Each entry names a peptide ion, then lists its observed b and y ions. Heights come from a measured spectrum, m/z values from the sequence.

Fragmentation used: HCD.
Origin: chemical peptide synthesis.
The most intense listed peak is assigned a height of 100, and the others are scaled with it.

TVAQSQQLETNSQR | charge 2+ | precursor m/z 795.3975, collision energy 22
(175.119 9.7%) "y1+"
(201.123 25.8%) "b2+"
(272.160 9.7%) "b3+"
(303.178 6.5%) "y2+"
(390.210 19.4%) "y3+"
(400.219 16.1%) "b4+"
(487.251 9.7%) "b5+"
(504.252 16.1%) "y4+"
(595.792 3.2%) "y10++"
(605.300 38.7%) "y5+"
(615.310 9.7%) "b6+"
(659.821 29.0%) "y11++"
(695.339 100.0%) "y12++"
(734.343 38.7%) "y6+"
(743.368 12.9%) "b7+"
(847.427 25.8%) "y7+"
(856.452 12.9%) "b8+"
(975.485 22.6%) "y8+"
(985.495 9.7%) "b9+"
(1086.543 3.2%) "b10+"
(1103.544 12.9%) "y9+"
(1190.576 29.0%) "y10+"
(1318.635 6.5%) "y11+"
(1389.672 9.7%) "y12+"

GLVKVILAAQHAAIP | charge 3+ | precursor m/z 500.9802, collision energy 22
(116.071 70.0%) "y1+"
(229.155 4.0%) "y2+"
(497.345 2.0%) "b5+"
(565.856 3.0%) "b11++"
(601.374 11.0%) "b12++"
(610.429 2.0%) "b6+"
(636.893 100.0%) "b13++"
(693.435 92.0%) "b14++"
(723.513 2.0%) "b7+"
(794.550 2.0%) "b8+"

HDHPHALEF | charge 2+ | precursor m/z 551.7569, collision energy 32
(166.086 27.0%) "y1+"
(253.093 33.0%) "b2+"
(295.129 4.0%) "y2+"
(312.635 51.0%) "b5++"
(348.154 100.0%) "b6++"
(390.152 16.0%) "b3+"
(404.696 37.0%) "b7++"
(469.217 34.0%) "b8++"
(487.205 3.0%) "b4+"
(616.309 8.0%) "y5+"
(624.264 16.0%) "b5+"
(695.301 18.0%) "b6+"
(713.362 10.0%) "y6+"
(808.385 12.0%) "b7+"
(850.421 4.0%) "y7+"
(937.427 6.0%) "b8+"

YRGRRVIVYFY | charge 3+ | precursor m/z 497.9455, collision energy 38
(182.081 91.0%) "y1+"
(320.172 7.0%) "b2+"
(329.150 23.0%) "y2+"
(345.201 6.0%) "b5++"
(394.736 15.0%) "b6++"
(451.278 45.0%) "b7++"
(500.812 100.0%) "b8++"
(533.294 5.0%) "b4+"
(582.343 83.0%) "b9++"
(655.878 10.0%) "b10++"

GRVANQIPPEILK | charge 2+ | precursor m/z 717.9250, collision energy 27
(147.113 18.0%) "y1+"
(260.197 21.0%) "y2+"
(370.214 2.0%) "b7++"
(373.281 11.0%) "y3+"
(418.741 2.0%) "b8++"
(531.788 10.0%) "b10++"
(588.330 16.0%) "b11++"
(599.376 3.0%) "y5+"
(626.337 6.0%) "b6+"
(644.872 10.0%) "b12++"
(696.429 72.0%) "y6+"
(739.421 100.0%) "b7+"
(809.513 2.0%) "y7+"
(836.474 3.0%) "b8+"
(1062.569 28.0%) "b10+"
(1175.653 26.0%) "b11+"
(1221.720 2.0%) "y11+"
(1288.737 19.0%) "b12+"

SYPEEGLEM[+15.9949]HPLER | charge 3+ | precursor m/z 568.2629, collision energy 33
(175.119 18.9%) "y1+"
(251.103 20.8%) "b2+"
(257.653 11.3%) "y4++"
(304.162 5.7%) "y2+"
(326.182 5.7%) "y5++"
(399.700 11.3%) "y6++"
(417.246 5.7%) "y3+"
(514.298 92.5%) "y4+"
(520.763 5.7%) "y8++"
(549.274 26.4%) "y9++"
(613.795 51.0%) "y10++"
(651.357 24.5%) "y5+"
(678.317 35.9%) "y11++"
(726.843 100.0%) "y12++"
(798.393 11.3%) "y6+"
(927.435 13.2%) "y7+"
(1040.519 1.9%) "y8+"
(1097.541 9.4%) "y9+"
(1226.583 7.6%) "y10+"
(1355.626 1.9%) "y11+"

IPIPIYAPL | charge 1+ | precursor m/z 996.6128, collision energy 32
(211.144 100.0%) "b2+"
(229.155 44.0%) "y2+"
(300.192 10.0%) "y3+"
(324.228 30.0%) "b3+"
(421.281 41.0%) "b4+"
(463.255 4.0%) "y4+"
(534.365 22.0%) "b5+"
(673.392 33.0%) "y6+"
(697.428 17.0%) "b6+"
(768.465 29.0%) "b7+"
(786.476 2.0%) "y7+"
(883.529 2.0%) "y8+"

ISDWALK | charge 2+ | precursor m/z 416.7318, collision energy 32
(147.113 16.0%) "y1+"
(201.123 13.0%) "b2+"
(260.197 33.0%) "y2+"
(316.150 2.0%) "b3+"
(331.234 22.0%) "y3+"
(517.313 33.0%) "y4+"
(573.267 9.0%) "b5+"
(632.340 22.0%) "y5+"
(719.372 100.0%) "y6+"